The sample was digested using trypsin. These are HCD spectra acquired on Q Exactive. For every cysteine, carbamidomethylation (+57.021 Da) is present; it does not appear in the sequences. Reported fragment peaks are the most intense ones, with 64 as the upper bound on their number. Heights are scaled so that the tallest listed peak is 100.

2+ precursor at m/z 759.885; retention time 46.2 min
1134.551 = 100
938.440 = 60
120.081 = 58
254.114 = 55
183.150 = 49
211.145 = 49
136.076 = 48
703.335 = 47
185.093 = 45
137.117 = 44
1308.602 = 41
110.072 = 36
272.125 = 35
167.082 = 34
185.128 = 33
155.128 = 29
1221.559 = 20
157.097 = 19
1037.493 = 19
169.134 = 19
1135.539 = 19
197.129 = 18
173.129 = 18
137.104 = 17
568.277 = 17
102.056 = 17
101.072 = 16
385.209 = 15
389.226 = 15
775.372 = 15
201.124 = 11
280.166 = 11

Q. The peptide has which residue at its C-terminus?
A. K, lysine.

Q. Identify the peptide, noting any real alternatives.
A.
1) LPSSPVYEDAASFK[Label:13C(6)15N(2)] [99%]

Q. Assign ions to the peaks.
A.
mz,ion
102.056,imm E
120.081,imm F
136.076,imm Y
137.117,y1-H2O+
155.128,y1+
157.097,int. PS-CO
167.082,int. PS-H2O
169.134,int. PV-CO
183.150,a2+
185.093,int. PS
197.129,int. PV
211.145,b2+
254.114,int. PSS-H2O
272.125,int. PSS
280.166,b3-H2O+
385.209,b4+
389.226,y3+
703.335,y13++
775.372,y7+
938.440,y8+
1037.493,y9+
1134.551,y10+
1308.602,y12+